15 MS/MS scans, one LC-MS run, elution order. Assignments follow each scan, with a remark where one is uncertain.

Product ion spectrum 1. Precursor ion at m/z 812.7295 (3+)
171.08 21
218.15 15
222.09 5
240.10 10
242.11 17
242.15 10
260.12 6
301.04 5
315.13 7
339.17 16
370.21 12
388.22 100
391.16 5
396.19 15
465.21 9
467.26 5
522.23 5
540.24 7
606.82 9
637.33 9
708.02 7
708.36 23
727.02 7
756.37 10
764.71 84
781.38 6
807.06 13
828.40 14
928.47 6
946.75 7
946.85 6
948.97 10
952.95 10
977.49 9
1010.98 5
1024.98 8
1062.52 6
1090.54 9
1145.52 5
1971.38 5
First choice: GSP[+15.9949]GPAGP[+15.9949]KGSP[+15.9949]GEAGRP[+15.9949]GEAGLP[+15.9949]GAK
Confidence: weak, 40%
Neutral mass: 2435.167 Da
Fragment annotation: 171.08 -> internal P[+15.9949]G, 218.15 -> y2, 240.10 -> b3-H2O, 242.11 -> internal AGP[+15.9949], 242.15 -> internal P[+15.9949]K, 315.13 -> b4, 339.17 -> internal P[+15.9949]GPA, 370.21 -> y4-H2O, 388.22 -> y4, 396.19 -> internal P[+15.9949]GPAG, 465.21 -> b6-H2O, 467.26 -> internal PAGP[+15.9949]K, 522.23 -> b7-H2O, 540.24 -> b7, 606.82 -> y13++, 727.02 -> y24+++, 756.37 -> y16++, 764.71 -> y25+++, 781.38 -> b9, 807.06 -> prec-NH3+++, 828.40 -> y18++, 928.47 -> y10, 948.97 -> y20++, 977.49 -> y21++, 1024.98 -> b23++, 1145.52 -> b26++

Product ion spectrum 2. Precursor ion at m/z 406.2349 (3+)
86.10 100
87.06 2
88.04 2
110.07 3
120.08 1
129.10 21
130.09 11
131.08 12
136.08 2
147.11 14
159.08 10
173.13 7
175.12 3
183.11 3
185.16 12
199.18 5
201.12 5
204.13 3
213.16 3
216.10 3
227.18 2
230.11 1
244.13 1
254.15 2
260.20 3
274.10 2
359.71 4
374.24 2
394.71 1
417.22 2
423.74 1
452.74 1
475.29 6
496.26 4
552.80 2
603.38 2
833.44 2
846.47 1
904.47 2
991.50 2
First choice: VLSAAD[+57.0215]KTNIK
Confidence: weak, 60%
Neutral mass: 1215.683 Da
Fragment annotation: 86.10 -> L/I immonium, 87.06 -> N immonium, 129.10 -> y1-H2O, 130.09 -> y1-NH3, 131.08 -> internal SA-CO, 147.11 -> y1, 159.08 -> internal SA, 173.13 -> internal LS-CO, 183.11 -> internal LS-H2O, 185.16 -> a2, 201.12 -> internal LS, 213.16 -> b2, 216.10 -> internal TN, 230.11 -> internal SAA, 260.20 -> y2, 374.24 -> y3, 423.74 -> y7++, 475.29 -> y4, 603.38 -> y5, 846.47 -> y7

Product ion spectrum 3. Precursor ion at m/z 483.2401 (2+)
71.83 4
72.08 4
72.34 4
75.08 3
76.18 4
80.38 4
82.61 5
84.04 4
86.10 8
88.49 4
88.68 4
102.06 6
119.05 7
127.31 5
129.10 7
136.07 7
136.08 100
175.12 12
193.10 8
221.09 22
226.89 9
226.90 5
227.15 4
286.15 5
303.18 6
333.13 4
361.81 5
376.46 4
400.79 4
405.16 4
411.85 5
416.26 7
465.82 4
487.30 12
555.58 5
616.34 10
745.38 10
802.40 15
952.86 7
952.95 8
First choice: YGEEALQR
Confidence: very strong, 99%
Modified residues: none
Molecular formula: C41H64N12O15
Cleavages seen: 7 of 7
Neutral mass: 964.466 Da
Fragment annotation: 84.04 -> E-H2O immonium, 86.10 -> L/I immonium, 102.06 -> E immonium, 136.08 -> Y immonium, 175.12 -> y1, 193.10 -> a2, 221.09 -> b2, 286.15 -> y2-NH3, 303.18 -> y2, 416.26 -> y3, 487.30 -> y4, 616.34 -> y5, 745.38 -> y6, 802.40 -> y7

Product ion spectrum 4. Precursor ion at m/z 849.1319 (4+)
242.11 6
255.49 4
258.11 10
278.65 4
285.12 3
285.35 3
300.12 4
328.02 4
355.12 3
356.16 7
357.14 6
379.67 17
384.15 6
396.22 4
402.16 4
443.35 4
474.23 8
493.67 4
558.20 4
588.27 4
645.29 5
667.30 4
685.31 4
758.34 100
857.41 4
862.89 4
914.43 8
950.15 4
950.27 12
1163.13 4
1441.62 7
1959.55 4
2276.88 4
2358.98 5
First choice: GEAGSP[+15.9949]GIP[+15.9949]GPKGEDGKDGSP[+15.9949]GEP[+15.9949]GANGVP[+15.9949]GNP[+15.9949]GER
Confidence: very weak, 35%
Neutral mass: 3392.498 Da
Fragment annotation: 242.11 -> internal P[+15.9949]GA, 258.11 -> b3, 285.12 -> internal P[+15.9949]GN, 300.12 -> internal P[+15.9949]GE, 356.16 -> internal P[+15.9949]GAN, 357.14 -> internal GEP[+15.9949]G, 379.67 -> y7++, 384.15 -> b5-H2O, 396.22 -> internal P[+15.9949]GPK, 402.16 -> b5, 474.23 -> y4, 588.27 -> y5, 645.29 -> y6, 667.30 -> b8-H2O, 685.31 -> b8, 758.34 -> y7, 857.41 -> y8, 914.43 -> y9

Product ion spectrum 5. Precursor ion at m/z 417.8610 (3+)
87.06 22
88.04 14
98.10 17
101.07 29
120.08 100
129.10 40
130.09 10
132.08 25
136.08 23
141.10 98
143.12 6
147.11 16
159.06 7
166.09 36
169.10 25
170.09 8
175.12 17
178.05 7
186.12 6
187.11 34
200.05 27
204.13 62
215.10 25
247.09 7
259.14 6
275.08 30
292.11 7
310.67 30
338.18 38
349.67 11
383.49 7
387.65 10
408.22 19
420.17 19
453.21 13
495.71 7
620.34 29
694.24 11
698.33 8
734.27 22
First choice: KAVM[+15.9949]DHVSDSF
Confidence: weak, 45%
Neutral mass: 1250.561 Da
Fragment annotation: 88.04 -> D immonium, 120.08 -> F immonium, 141.10 -> b3-H2O++, 166.09 -> y1, 349.67 -> b6++, 698.33 -> b6

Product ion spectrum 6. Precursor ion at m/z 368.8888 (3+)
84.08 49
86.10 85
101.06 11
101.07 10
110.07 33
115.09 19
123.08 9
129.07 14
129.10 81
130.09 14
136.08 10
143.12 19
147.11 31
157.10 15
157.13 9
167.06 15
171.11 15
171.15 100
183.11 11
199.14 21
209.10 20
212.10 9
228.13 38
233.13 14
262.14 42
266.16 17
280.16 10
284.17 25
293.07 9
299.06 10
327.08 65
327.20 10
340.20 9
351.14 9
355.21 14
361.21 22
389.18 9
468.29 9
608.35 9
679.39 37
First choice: VVAGVAS[-18.0106]ALAHK
Confidence: strong, 85%
Modified residues: dehydration on S7
Molecular formula: C50H85N15O13
Cleavages seen: 8 of 11
Neutral mass: 1103.645 Da
Fragment annotation: 84.08 -> K-NH3 immonium, 86.10 -> L/I immonium, 101.07 -> internal AG-CO, 110.07 -> H immonium, 129.07 -> internal AG, 129.10 -> y1-H2O, 130.09 -> y1-NH3, 143.12 -> internal VA-CO, 147.11 -> y1, 157.10 -> internal GV, 171.11 -> internal VA, 171.15 -> a2, 199.14 -> b2, 209.10 -> internal AH, 212.10 -> internal AS[-18.0106]A, 228.13 -> internal VAG, 266.16 -> y2-H2O, 284.17 -> y2, 327.20 -> b4, 340.20 -> y7++, 355.21 -> y3, 468.29 -> y4, 608.35 -> y6, 679.39 -> y7

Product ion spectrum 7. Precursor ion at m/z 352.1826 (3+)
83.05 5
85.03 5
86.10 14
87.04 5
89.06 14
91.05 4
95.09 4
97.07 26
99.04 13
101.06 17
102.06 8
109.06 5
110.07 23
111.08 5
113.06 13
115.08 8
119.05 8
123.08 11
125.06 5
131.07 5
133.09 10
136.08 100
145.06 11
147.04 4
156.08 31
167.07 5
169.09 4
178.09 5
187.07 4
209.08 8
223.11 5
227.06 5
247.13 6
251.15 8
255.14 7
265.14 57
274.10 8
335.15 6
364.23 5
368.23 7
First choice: YSGELHLVH
Confidence: very weak, 25%
Neutral mass: 1053.526 Da
Fragment annotation: 86.10 -> L/I immonium, 102.06 -> E immonium, 110.07 -> H immonium, 136.08 -> Y immonium, 156.08 -> y1, 223.11 -> a2, 255.14 -> y2, 274.10 -> internal SGE, 335.15 -> b6-H2O++, 364.23 -> internal LHL, 368.23 -> y3

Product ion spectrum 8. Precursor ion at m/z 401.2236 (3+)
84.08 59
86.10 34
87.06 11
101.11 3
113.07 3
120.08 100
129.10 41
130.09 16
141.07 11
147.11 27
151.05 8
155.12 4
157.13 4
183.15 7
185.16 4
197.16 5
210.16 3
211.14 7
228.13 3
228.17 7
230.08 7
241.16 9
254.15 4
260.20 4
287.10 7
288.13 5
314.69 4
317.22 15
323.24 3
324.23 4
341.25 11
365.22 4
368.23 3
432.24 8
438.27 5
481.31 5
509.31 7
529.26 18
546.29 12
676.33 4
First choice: KVINAFD[-18.0106]DGLK
Confidence: strong, 85%
Modified residues: dehydration on D7
Molecular formula: C55H88N14O16
Cleavages seen: 8 of 10
Neutral mass: 1200.649 Da
Fragment annotation: 84.08 -> K-NH3 immonium, 86.10 -> L/I immonium, 87.06 -> N immonium, 101.11 -> a1, 120.08 -> F immonium, 129.10 -> y1-H2O, 130.09 -> y1-NH3, 147.11 -> y1, 210.16 -> b2-H2O, 211.14 -> b2-NH3, 228.13 -> internal IN, 228.17 -> b2, 260.20 -> y2, 317.22 -> y3, 323.24 -> b3-H2O, 324.23 -> b3-NH3, 341.25 -> b3, 432.24 -> y4, 438.27 -> b4-NH3, 509.31 -> b5-NH3, 529.26 -> y5, 676.33 -> y6

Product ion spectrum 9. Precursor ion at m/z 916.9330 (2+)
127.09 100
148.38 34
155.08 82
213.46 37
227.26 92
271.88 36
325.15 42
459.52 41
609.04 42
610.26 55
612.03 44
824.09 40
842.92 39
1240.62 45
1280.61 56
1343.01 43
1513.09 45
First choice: no reliable match
Neutral mass: 1831.851 Da

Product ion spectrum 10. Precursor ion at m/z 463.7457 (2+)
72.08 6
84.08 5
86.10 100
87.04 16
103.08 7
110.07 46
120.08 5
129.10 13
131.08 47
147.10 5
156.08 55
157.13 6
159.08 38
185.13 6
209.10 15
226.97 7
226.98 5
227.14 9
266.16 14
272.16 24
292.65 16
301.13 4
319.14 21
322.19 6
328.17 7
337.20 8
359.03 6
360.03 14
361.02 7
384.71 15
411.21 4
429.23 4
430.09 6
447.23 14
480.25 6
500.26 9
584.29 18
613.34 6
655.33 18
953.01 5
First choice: SALAHKYH
Confidence: very strong, 99%
Modified residues: none
Molecular formula: C42H63N13O11
Cleavages seen: 6 of 7
Neutral mass: 925.477 Da
Fragment annotation: 84.08 -> K-NH3 immonium, 86.10 -> L/I immonium, 110.07 -> H immonium, 131.08 -> a2, 156.08 -> y1, 157.13 -> internal AL-CO, 159.08 -> b2, 185.13 -> internal AL, 209.10 -> internal AH, 266.16 -> internal HK, 272.16 -> b3, 292.65 -> y4++, 301.13 -> y2-H2O, 319.14 -> y2, 322.19 -> internal LAH, 328.17 -> y5++, 337.20 -> internal AHK, 384.71 -> y6++, 429.23 -> y3-H2O, 447.23 -> y3, 480.25 -> b5, 500.26 -> internal AHKY, 584.29 -> y4, 655.33 -> y5

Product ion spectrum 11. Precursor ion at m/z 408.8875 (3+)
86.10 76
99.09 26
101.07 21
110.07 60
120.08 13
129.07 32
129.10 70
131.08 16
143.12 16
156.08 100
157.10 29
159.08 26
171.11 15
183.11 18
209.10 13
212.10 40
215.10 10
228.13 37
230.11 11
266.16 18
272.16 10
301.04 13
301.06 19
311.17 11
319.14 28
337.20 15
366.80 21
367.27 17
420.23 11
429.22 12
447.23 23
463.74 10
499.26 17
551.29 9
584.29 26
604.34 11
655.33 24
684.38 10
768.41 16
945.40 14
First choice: AGVASALAHKYH
Confidence: very strong, 99%
Modified residues: none
Molecular formula: C55H85N17O15
Cleavages seen: 10 of 11
Neutral mass: 1223.641 Da
Fragment annotation: 86.10 -> L/I immonium, 101.07 -> a2, 110.07 -> H immonium, 129.07 -> b2, 129.10 -> internal GV-CO, 131.08 -> internal AS-CO, 143.12 -> internal VA-CO, 156.08 -> y1, 157.10 -> internal GV, 159.08 -> internal AS, 171.11 -> internal VA, 209.10 -> internal AH, 212.10 -> internal ASA-H2O, 228.13 -> b3, 230.11 -> internal ASA, 266.16 -> internal HK, 272.16 -> internal SAL, 319.14 -> y2, 337.20 -> internal AHK, 420.23 -> y7++, 429.22 -> y3-H2O, 447.23 -> y3, 463.74 -> y8++, 499.26 -> y9++, 584.29 -> y4, 655.33 -> y5, 768.41 -> y6

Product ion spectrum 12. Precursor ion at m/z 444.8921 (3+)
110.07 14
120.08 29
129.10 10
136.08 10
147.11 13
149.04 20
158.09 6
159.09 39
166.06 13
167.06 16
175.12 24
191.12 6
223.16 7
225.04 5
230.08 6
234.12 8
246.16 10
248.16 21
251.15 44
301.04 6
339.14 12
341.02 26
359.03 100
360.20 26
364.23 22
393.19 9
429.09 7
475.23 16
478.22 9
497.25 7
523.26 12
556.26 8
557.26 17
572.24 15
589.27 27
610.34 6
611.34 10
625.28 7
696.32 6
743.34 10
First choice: NSHIALAFDDTK isolated at M+1
Confidence: very strong, 99%
Modified residues: none
Molecular formula: C58H90N16O20
Cleavages seen: 7 of 11
Neutral mass: 1331.654 Da (M+1 peak)
Fragment annotation: 110.07 -> H immonium, 120.08 -> F immonium, 129.10 -> y1-H2O, 147.11 -> y1, 248.16 -> y2, 339.14 -> b3, 478.22 -> y4, 523.26 -> b5, 625.28 -> y5, 696.32 -> y6

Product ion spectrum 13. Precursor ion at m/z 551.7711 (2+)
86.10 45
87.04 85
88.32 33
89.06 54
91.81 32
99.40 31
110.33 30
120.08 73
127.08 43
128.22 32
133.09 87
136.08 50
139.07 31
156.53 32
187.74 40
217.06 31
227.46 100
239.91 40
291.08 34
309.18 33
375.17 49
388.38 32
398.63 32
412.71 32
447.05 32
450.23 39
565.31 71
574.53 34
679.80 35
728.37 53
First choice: M[+15.9949]NLYGLYGR
Confidence: weak, 40%
Neutral mass: 1101.528 Da
Fragment annotation: 86.10 -> L/I immonium, 136.08 -> Y immonium, 375.17 -> b3, 412.71 -> y7-NH3++, 565.31 -> y5, 728.37 -> y6

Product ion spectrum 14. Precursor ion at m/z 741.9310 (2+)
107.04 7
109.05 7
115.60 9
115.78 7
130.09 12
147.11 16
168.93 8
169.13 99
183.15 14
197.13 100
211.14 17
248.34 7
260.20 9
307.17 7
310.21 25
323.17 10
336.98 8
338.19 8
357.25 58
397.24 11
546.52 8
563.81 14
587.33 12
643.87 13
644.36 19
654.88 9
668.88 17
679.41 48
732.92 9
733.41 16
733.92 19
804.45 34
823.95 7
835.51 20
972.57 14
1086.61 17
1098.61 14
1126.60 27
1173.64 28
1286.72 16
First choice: PVLSNHRPPQPLK
Confidence: very strong, 99%
Modified residues: none
Molecular formula: C67H111N21O17
Cleavages seen: 9 of 12
Neutral mass: 1481.847 Da
Fragment annotation: 130.09 -> y1-NH3, 147.11 -> y1, 169.13 -> a2, 183.15 -> internal PL-CO, 197.13 -> b2, 211.14 -> internal PL, 260.20 -> y2, 310.21 -> b3, 323.17 -> internal PPQ, 357.25 -> y3, 397.24 -> b4, 563.81 -> b10++, 587.33 -> y10++, 643.87 -> y11++, 668.88 -> b12++, 679.41 -> y6, 732.92 -> prec-H2O++, 733.41 -> prec-NH3++, 733.92 -> prec-NH3++ iso1, 804.45 -> b7, 835.51 -> y7, 972.57 -> y8, 1086.61 -> y9, 1098.61 -> a10, 1126.60 -> b10, 1173.64 -> y10, 1286.72 -> y11

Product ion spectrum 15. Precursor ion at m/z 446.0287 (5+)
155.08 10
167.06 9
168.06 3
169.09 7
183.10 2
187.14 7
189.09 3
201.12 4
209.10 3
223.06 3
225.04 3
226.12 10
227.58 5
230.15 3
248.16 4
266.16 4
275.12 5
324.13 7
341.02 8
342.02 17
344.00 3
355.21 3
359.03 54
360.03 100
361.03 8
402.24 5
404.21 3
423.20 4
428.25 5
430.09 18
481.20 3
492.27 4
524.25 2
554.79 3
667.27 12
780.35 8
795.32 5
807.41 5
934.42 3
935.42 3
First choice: ADHVEDLPGALSTLSDLHAHK
Confidence: strong, 90%
Modified residues: none
Molecular formula: C96H152N28O33
Cleavages seen: 9 of 20
Neutral mass: 2225.107 Da
Fragment annotation: 266.16 -> y2-H2O, 324.13 -> b3, 355.21 -> y3, 404.21 -> y7++, 423.20 -> b4, 492.27 -> y4, 554.79 -> y10++, 667.27 -> b6, 780.35 -> b7, 807.41 -> y7, 934.42 -> b9, 935.42 -> b9 iso1

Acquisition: Source species: Rattus norvegicus. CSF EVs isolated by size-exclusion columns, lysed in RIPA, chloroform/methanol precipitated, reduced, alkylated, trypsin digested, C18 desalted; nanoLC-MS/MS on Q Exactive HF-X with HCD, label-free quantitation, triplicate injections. Conditions of this sample: strain: Wistar; material: cerebrospinal fluid extracellular vesicles; extract: size-exclusion EV isolation, RIPA lysis, tryptic digest. Peptides were produced with trypsin as the protease. Mass spectrometer used: Q Exactive HF-X.